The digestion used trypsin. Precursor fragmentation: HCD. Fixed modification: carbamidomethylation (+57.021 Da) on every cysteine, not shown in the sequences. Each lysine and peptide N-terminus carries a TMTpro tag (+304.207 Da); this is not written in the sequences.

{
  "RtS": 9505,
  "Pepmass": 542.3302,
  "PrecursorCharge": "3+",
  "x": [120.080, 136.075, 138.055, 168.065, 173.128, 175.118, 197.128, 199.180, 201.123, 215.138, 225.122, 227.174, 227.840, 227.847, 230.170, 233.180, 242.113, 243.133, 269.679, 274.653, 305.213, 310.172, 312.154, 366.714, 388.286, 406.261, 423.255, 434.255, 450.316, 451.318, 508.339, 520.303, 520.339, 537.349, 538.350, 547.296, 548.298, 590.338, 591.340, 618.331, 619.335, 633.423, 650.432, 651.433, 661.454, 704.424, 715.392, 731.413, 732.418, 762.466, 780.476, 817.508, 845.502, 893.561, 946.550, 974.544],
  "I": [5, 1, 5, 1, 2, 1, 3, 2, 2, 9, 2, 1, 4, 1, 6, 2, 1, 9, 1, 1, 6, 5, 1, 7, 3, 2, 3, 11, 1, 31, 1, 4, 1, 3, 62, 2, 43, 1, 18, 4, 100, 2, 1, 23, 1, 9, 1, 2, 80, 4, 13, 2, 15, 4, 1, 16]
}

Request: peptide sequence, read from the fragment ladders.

The precursor sits at m/z 542.3302 with charge 3+, so the neutral mass is 1623.969 Da.

y ions in order from the C-terminus, measured from water plus a proton (19.018):
y1 451.318: +432.300 = K(+304.21)
y2 538.350: +87.032 = S
y3 651.433: +113.083 = L/I
y4 780.476: +129.043 = E
y5 893.561: +113.085 = L/I
Whole peptide (MH+) minus the last y ion: 731.42 = residues not identified by this step

b series, N-terminal residue first, counted from a proton (1.007):
b1 434.255: +433.248 = E with the terminal +304.21
b2 548.298: +114.043 = N
b3 619.335: +71.037 = A
b4 732.418: +113.083 = L/I
b5 845.502: +113.084 = L/I
b6 974.544: +129.042 = E
Last b ion to MH+ minus water: 632.42 = residues not identified by this step

The peptide comes out as ENALLELSK, calculated mass 1623.969 Da. The steps do not tell L from I, so the letters chosen there are not shown by the ladders.

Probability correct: 99%
Labelled peaks: {"int. LS-CO": 173.128, "int. LL-CO": 199.180, "int. LS": 201.123, "int. LE-CO": 215.138, "int. LE-H2O": 225.122, "int. LL": 227.174, "int. LE": 243.133, "y2 2+": 269.679, "intact tag": 305.213, "a1": 406.261, "b1": 434.255, "y1": 451.318, "a2": 520.303, "y2-H2O": 520.339, "y2": 538.350, "b2": 548.298, "a3": 591.340, "b3": 619.335, "y3-H2O": 633.423, "y3": 651.433, "a4": 704.424, "b4-NH3": 715.392, "b4": 732.418, "y4-H2O": 762.466, "y4": 780.476, "a5": 817.508, "b5": 845.502, "y5": 893.561, "a6": 946.550, "b6": 974.544}